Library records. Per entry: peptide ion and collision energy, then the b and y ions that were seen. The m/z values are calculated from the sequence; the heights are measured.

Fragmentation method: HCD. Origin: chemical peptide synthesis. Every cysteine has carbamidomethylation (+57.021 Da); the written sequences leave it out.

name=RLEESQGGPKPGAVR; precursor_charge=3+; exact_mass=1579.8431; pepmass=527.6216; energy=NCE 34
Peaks
(175.119,14)(y1) (250.153,10)(y5²⁺)
(270.192,2)(b2) (274.187,1)(y2)
(308.158,1)(b5²⁺) (314.200,1)(y6²⁺)
(345.224,1)(y3) (362.727,2)(y7²⁺)
(372.188,1)(b6²⁺) (391.238,5)(y8²⁺)
(399.235,5)(b3) (400.698,7)(b7²⁺)
(402.246,7)(y4) (419.748,6)(y9²⁺)
(429.209,1)(b8²⁺) (477.736,1)(b9²⁺)
(483.778,1)(y10²⁺) (499.299,100)(y5)
(541.783,1)(b10²⁺) (590.309,2)(b11²⁺)
(591.815,2)(y12²⁺) (615.310,9)(b5)
(618.820,1)(b12²⁺) (627.394,6)(y6)
(654.339,4)(b13²⁺) (656.336,3)(y13²⁺)
(703.873,3)(b14²⁺) (712.878,5)(y14²⁺)
(724.446,9)(y7) (743.368,8)(b6)
(781.468,4)(y8) (800.390,10)(b7)
(838.489,8)(y9) (857.411,40)(b8)
(954.464,2)(b9) (1053.580,1)(y11)
(1082.559,4)(b10)

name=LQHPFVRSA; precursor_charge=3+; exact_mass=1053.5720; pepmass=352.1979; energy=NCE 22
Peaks
(177.087,1)(y2) (190.108,4)(b3²⁺)
(242.150,3)(b2) (312.169,1)(b5²⁺)
(333.188,7)(y3) (338.692,100)(y6²⁺)
(379.209,30)(b3) (407.222,25)(y7²⁺)
(432.257,27)(y4) (471.251,55)(y8²⁺)
(483.269,1)(b8²⁺) (579.325,24)(y5)
(623.330,1)(b5) (676.378,96)(y6)

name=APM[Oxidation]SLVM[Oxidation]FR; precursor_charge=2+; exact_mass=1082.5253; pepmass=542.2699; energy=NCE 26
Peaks
(169.097,8)(b2) (175.119,2)(y1)
(316.133,3)(b3) (322.187,3)(y2)
(341.191,1)(y5²⁺) (403.165,4)(b4)
(458.225,10)(y7²⁺) (469.223,8)(y3)
(506.751,100)(y8²⁺) (516.249,5)(b5)
(568.291,23)(y4) (615.317,2)(b6)
(681.375,8)(y5) (762.352,1)(b7)
(768.407,28)(y6) (909.421,1)(b8)
(915.443,19)(y7) (1012.495,1)(y8)